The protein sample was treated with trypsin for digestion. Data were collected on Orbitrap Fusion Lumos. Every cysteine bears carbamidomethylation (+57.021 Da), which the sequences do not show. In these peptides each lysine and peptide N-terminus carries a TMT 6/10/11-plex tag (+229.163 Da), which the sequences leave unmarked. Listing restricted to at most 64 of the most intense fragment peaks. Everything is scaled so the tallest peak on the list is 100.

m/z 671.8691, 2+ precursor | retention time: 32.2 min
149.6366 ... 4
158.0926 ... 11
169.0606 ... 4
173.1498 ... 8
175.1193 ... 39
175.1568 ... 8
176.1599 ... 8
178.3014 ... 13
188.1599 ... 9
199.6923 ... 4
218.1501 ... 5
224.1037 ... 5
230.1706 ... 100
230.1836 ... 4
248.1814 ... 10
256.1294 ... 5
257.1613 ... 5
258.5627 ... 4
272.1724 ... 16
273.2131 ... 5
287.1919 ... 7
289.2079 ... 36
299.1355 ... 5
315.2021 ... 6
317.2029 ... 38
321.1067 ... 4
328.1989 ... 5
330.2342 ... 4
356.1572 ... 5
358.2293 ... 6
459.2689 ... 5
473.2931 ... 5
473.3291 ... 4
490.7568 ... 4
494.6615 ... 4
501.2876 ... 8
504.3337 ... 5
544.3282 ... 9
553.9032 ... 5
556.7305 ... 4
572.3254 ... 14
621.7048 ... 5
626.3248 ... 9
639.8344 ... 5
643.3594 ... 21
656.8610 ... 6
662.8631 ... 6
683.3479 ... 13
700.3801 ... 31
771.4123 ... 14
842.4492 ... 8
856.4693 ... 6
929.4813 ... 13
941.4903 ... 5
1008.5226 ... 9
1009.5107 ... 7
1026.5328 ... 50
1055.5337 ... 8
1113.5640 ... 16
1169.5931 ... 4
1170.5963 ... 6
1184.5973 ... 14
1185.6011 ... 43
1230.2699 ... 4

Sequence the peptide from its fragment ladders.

Given a precursor m/z of 671.8691 and a charge of 2+, the neutral mass equals 1341.724 Da.

y series, reading in from the C-terminus, initial value water plus a proton (19.018):
y1 175.1193: +156.1015 = R
y(n) 459.2689: +284.1496 = perhaps Q + R (order unknown)
y(n) 771.4123: +312.1434 = residues left unassigned
y(n) 842.4492: +71.0369 = A
y(n) 929.4813: +87.0321 = S
y(n) 1026.5328: +97.0515 = P
Delta (MH+ - last y): 316.20 = S with the terminal +229.16

b series | from N-terminus | start H+ (1.007):
b1 317.2029: +316.1956 = S with the terminal +229.16
b3 501.2876: +184.0847 = perhaps P + S (order unknown)
b4 572.3254: +71.0378 = A
b5 643.3594: +71.0340 = A
b6 700.3801: +57.0207 = G
b(n) 941.4903: +241.1102 = residues left unassigned
b(n) 1055.5337: +114.0434 = possibly N, or G + G
Whole peptide (MH+, less water) minus the last b ion: 269.19 = perhaps L/I + R (order unknown)

From b 700.3801, y 459.2689 and the neutral mass: 184.09 = perhaps P + S (order unknown)
From b 941.4903, y 459.2689 and the neutral mass: 57.02 = G
From b 1055.5337, y 175.1193 and the neutral mass: 113.09 = L/I

These steps get as far as SPSAAG[184.09]G[114.0434]LR, leaving the gaps open. I and L are not distinguished.

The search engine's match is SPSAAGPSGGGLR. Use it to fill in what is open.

- PS: calculated 184.085, observed 184.09
- GG: calculated 114.043, observed 114.0434
Calculated mass 1341.720 Da; observed 1341.724 Da.

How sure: 99%
Labelled peaks: y1-NH3+ at 158.0926 | y1+ at 175.1193 | tag ion at 230.1706 | PSA internal at 256.1294 | a1+ at 289.2079 | GPSG internal at 299.1355 | b1+ at 317.2029 | y3-NH3+ at 328.1989 | PSGGG internal at 356.1572 | y5+ at 459.2689 | a3+ at 473.2931 | b3+ at 501.2876 | a4+ at 544.3282 | b4+ at 572.3254 | y7-NH3+ at 626.3248 | b5+ at 643.3594 | p-H2O++ at 662.8631 | y8-NH3+ at 683.3479 | b6+ at 700.3801 | y9+ at 771.4123 | y10+ at 842.4492 | y11+ at 929.4813 | b9+ at 941.4903 | y12-H2O+ at 1008.5226 | y12-NH3+ at 1009.5107 | y12+ at 1026.5328 | b11+ at 1055.5337